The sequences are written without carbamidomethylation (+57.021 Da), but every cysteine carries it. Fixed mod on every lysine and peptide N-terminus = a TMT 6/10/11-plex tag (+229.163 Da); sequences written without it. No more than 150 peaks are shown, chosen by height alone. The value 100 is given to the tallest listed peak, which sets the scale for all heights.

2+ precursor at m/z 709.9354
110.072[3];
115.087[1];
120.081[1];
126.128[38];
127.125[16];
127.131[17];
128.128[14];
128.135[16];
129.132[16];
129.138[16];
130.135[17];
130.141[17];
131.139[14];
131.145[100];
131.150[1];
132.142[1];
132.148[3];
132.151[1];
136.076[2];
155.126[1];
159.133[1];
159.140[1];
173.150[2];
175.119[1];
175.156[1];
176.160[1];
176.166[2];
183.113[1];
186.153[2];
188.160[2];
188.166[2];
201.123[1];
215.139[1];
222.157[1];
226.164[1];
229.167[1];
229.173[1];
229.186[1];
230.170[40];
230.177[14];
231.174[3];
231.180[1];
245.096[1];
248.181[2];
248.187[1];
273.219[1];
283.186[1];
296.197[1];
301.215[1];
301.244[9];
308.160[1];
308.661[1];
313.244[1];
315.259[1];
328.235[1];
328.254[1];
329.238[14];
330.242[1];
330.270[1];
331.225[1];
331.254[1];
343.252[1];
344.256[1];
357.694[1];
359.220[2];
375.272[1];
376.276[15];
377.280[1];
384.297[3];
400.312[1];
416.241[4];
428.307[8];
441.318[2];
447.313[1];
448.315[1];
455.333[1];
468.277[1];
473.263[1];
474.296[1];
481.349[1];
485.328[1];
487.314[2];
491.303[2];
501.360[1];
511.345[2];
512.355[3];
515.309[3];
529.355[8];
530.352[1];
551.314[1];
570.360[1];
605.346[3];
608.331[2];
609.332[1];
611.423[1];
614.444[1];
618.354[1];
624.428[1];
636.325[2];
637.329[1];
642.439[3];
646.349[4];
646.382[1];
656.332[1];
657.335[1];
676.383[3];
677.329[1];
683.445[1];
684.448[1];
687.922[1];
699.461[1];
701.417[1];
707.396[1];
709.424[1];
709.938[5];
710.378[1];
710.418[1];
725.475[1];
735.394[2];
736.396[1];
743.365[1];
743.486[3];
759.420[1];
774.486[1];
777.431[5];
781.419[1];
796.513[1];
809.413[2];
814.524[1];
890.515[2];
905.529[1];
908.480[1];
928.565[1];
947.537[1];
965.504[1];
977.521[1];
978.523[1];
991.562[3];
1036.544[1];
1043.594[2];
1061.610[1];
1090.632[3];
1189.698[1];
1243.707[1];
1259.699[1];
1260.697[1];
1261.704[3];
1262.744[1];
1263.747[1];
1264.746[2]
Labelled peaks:
mz,ion
376.276,y1 +K
491.303,y2 +D
605.346,y3 +N
676.383,y4 +A
777.431,y5 +T
890.515,y6 +L
991.562,y7 +T
1090.632,y8 +V
329.238,b1 +V
428.307,b2 +V
529.355,b3 +T
642.439,b4 +L
743.486,b5 +T
814.524,b6 +A
928.565,b7 +N
1043.594,b8 +D
759.420,y5-18
511.345,b3-18
624.428,b4-18
725.475,b5-18
796.513,b6-18
301.244,a1
400.312,a2
501.360,a3
614.444,a4
701.417,precursor-17^2
709.938,precursor^2
230.170,tag ion
126.128,reporter
127.125,reporter
127.131,reporter
128.128,reporter
128.135,reporter
129.132,reporter
129.138,reporter
130.135,reporter
130.141,reporter
131.139,reporter
131.145,reporter
131.150,reporter
132.142,reporter+i
132.148,reporter+i
231.174,tag ion+i
330.242,b1+i
377.280,y1+i
Candidate sequences:
* VVTLTANDK 99%
Formula: C57[13C]8H113N13[15N]2O19; Theoretical neutral mass: 1417.8546 Da; Taxon: Homo sapiens; Precursor neutral mass: 1417.856 Da; Order taken from the database: none

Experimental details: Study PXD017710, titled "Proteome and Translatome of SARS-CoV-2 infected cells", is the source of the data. The sample under study is from Homo sapiens. Recorded for this sample: run type: fraction series; material: cells; fraction: 5. Protein digestion was performed with trypsin. How were the spectra acquired? On Q Exactive HF, using HCD.